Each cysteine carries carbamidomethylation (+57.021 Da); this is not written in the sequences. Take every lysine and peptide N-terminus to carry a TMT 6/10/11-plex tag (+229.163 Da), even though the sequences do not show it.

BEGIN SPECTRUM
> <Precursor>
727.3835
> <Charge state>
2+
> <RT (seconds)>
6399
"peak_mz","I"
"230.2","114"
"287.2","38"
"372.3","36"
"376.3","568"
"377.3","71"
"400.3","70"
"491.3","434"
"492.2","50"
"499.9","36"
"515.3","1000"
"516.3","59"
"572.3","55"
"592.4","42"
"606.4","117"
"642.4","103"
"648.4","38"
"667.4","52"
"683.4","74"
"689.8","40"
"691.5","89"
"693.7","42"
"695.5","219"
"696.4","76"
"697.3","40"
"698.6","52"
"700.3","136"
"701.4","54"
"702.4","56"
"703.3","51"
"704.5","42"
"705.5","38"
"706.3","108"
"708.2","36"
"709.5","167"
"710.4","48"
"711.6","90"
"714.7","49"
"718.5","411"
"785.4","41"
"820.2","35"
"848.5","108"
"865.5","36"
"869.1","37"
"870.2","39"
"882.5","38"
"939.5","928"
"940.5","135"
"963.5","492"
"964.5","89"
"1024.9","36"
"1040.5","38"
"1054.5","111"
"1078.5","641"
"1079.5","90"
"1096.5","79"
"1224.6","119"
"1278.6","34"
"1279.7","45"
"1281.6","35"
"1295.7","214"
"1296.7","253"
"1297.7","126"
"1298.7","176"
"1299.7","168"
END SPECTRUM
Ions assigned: {"y(1) +K": 376.3, "y(2) +D": 491.3, "y(3) +D": 606.4, "y(5) +FE": 882.5, "y(6) +G": 939.5, "y(7) +D": 1054.5, "b(1) +G": 287.2, "b(2) +L": 400.3, "b(3) +D": 515.3, "b(4) +G": 572.3, "b(6) +FE": 848.5, "b(7) +D": 963.5, "b(8) +D": 1078.5, "y(5)-NH3": 865.5, "b(5)-NH3": 702.4, "a(2)": 372.3, "precursor-H2O 2+": 718.5, "y(1) M+1": 377.3, "y(2) M+1": 492.2, "b(3) M+1": 516.3, "y(6) M+1": 940.5, "b(7) M+1": 964.5, "b(8) M+1": 1079.5}
Best match: GLDGFEDDK, probability 0.99
Precursor mass error: +1.5 ppm | Cleavages seen: 7 of 8 | Source protein: GRB10-interacting GYF protein 1 (Gigyf1, Q99MR1) | Location: 278-286 | Observed mass: 1452.752 Da

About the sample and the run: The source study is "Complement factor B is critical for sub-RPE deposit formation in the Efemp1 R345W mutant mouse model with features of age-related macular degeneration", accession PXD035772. The biological material was derived from Mus musculus. Digestion protease: trypsin. Measured on Orbitrap Fusion Lumos (CID). Low-resolution MS/MS; allow 0.5 m/z on fragment masses.